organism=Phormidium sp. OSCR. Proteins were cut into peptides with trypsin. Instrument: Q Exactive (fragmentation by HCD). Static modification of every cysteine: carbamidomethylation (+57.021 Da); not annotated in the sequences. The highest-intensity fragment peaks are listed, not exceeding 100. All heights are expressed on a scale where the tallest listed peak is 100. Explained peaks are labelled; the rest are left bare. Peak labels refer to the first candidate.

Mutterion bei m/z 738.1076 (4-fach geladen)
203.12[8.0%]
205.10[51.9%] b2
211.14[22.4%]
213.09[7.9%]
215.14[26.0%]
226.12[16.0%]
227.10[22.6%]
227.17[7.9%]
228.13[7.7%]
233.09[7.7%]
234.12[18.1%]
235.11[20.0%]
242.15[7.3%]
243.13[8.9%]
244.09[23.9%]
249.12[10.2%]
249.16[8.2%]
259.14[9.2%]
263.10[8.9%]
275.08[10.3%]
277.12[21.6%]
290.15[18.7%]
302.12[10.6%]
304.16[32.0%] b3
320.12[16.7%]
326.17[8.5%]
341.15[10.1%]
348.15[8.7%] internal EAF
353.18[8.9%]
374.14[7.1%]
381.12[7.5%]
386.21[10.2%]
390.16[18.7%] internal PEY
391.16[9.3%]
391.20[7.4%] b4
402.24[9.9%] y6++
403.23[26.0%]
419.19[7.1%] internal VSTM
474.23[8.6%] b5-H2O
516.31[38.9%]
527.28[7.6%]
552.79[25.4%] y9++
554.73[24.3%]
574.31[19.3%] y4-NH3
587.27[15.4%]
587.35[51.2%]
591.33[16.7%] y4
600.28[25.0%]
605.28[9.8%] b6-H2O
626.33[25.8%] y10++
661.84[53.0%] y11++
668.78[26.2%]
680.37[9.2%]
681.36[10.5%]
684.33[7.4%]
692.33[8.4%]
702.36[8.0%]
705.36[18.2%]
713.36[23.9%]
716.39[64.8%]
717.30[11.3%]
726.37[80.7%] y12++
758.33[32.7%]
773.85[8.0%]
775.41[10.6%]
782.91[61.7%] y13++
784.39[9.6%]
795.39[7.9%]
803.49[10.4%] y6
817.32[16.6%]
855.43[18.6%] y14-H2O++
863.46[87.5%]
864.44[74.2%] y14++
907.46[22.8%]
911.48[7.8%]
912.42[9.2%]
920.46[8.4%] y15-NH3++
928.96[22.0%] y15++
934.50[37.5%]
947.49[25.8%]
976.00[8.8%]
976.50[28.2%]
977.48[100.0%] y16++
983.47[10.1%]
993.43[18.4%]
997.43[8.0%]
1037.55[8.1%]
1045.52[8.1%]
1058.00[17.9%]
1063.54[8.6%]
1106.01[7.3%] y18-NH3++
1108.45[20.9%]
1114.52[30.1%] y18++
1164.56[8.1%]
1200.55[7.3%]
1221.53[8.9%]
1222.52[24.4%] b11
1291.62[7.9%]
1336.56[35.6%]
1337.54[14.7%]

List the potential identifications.
GFVSTMVNCPEYIEAFGEDIVPYRR
Estimated confidence: good, 90%

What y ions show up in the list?
y4, y6, y9, y10, y11, y12, y13, y14, y15, y16 and y18.

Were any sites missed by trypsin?
1 found, after R24.